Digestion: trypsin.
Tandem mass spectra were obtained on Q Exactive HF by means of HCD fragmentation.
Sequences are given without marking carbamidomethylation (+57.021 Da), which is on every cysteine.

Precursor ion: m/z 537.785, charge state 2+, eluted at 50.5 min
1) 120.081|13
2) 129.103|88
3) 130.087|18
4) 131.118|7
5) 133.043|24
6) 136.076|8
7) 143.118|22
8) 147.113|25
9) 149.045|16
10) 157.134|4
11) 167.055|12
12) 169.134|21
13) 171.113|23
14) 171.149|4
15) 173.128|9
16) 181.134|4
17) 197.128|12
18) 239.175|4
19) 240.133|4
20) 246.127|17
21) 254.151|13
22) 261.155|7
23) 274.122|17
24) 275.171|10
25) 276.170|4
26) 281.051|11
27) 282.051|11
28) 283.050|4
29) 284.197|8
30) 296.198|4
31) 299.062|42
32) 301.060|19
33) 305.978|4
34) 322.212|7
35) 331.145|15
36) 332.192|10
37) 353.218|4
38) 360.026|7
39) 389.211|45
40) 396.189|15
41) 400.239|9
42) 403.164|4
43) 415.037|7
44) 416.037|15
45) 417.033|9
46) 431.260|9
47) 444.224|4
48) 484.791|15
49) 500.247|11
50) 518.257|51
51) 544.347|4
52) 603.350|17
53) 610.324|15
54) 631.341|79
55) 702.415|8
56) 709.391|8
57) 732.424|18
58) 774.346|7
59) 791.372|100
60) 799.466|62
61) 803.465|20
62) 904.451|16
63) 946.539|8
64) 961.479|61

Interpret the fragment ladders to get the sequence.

Precursor m/z 537.785, charge 2+, neutral mass 1073.555 Da.

Beginning at water plus a proton (19.018), read the y ions from the C-terminus:
y1 147.113: +128.095 = K
y? 275.171: +128.058 = a gap consistent with Q, or A + G
y? 332.192: +57.021 = G
y? 389.211: +57.019 = G
y? 518.257: +129.046 = E
y? 631.341: +113.084 = L/I
y? 791.372: +160.031 = C(+57.02)
y? 904.451: +113.079 = L/I
y? 961.479: +57.028 = G
From the last y ion to the intact peptide (MH+): 113.08 = L/I

The b series goes from the N-terminus, and its starting value is a proton (1.007):
b2 171.113: +170.106 = a gap consistent with A + V, or G + L/I
b3 284.197: +113.084 = L/I
b4 444.224: +160.027 = C(+57.02)

Result: LGLCLEGG(128.058 Da)K, incomplete where a mass is shown. Any L could be I.

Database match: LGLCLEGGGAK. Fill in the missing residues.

GA weighs 128.059, for the gap of 128.058.
Whole peptide: calculated 1073.554 Da, measured 1073.555.

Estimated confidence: 99%
Marked peaks: 791.372 (y8), 129.103 (y1-H2O), 631.341 (y7), 961.479 (y10), 518.257 (y6), 389.211 (y5), 147.113 (y1), 133.043 (immonium C(cam)), 171.113 (b2), 143.118 (a2), 130.087 (y1-NH3), 246.127 (int(LC-CO)), 274.122 (int(LC)), 904.451 (y9), 331.145 (int(GLC)), 396.189 (y8 2+), 500.247 (y6-H2O), 332.192 (y4), 275.171 (y3), 284.197 (b3), 774.346 (y8-NH3), 444.224 (b4), 403.164 (int(CLE))
Probably mixed in: KFPVVDTLR (2+), giving 276.170 (b2), 603.350 (y5), 702.415 (y6), 799.466 (y7), 946.539 (y8)